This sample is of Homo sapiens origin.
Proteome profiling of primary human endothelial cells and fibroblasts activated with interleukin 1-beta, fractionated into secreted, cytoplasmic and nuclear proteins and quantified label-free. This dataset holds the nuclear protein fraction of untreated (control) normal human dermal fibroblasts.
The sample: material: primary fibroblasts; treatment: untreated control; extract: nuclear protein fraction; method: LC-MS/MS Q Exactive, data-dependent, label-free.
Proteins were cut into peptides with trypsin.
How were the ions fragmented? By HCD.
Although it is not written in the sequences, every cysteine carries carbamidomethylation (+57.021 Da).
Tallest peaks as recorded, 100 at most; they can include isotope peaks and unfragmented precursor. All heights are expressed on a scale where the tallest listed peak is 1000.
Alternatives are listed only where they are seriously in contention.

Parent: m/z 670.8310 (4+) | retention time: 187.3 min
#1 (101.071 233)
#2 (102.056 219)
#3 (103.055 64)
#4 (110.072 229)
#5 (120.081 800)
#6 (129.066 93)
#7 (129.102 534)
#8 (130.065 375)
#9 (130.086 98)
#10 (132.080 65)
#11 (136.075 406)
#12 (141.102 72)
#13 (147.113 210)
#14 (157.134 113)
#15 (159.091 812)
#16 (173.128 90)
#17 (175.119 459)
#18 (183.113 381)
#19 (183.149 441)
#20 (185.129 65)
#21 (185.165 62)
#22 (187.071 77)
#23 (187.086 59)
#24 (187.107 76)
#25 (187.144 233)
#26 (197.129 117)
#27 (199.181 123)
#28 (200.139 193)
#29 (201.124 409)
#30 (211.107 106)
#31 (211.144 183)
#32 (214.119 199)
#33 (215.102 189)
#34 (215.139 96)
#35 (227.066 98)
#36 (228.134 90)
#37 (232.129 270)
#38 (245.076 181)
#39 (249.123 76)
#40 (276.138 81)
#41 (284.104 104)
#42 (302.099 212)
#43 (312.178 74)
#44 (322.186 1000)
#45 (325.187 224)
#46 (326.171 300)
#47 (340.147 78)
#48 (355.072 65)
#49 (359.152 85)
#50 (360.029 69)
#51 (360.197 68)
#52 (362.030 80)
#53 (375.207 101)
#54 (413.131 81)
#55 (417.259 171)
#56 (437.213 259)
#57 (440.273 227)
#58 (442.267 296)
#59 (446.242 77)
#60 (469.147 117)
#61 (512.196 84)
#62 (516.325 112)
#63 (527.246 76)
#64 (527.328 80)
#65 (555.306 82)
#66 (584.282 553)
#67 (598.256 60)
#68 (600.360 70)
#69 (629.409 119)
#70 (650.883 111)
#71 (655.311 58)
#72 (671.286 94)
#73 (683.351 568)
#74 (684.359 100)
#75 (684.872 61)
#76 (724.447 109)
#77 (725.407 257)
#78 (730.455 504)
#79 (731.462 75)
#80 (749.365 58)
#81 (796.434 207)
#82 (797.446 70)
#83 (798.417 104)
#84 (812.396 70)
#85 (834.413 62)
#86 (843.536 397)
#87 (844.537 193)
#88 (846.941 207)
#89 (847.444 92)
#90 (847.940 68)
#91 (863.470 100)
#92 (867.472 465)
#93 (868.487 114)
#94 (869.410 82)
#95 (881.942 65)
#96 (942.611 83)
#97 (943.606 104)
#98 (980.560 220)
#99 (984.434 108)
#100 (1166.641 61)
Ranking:
- QCNTLAWNPLDSNWLAAGLDKHR, 0.99
Chemical formula: C117H178N36O35S | Precursor mass error: -1.0 ppm | Source protein: GATOR2 complex protein MIOS (MIOS, Q9NXC5) | Location: 115-137 | Precursor neutral mass: 2679.295 Da | Order not fixed by the main ion series: Q1-N8, L10-N13, G18-L19
Assigned peaks: 101.071 (a1), 110.072 (H immonium), 159.091 (W immonium), 175.119 (y1), 312.178 (y2), 325.187 (internal NPL), 326.171 (internal PLD), 440.273 (y3), 527.246 (internal PLDSN), 555.306 (y4), 725.407 (y6), 796.434 (y7), 798.417 (y14++), 846.941 (y15++), 847.444 (y15++ isotope), 847.940 (y15++ 2nd isotope), 867.472 (y8), 980.560 (y9), 1166.641 (y10)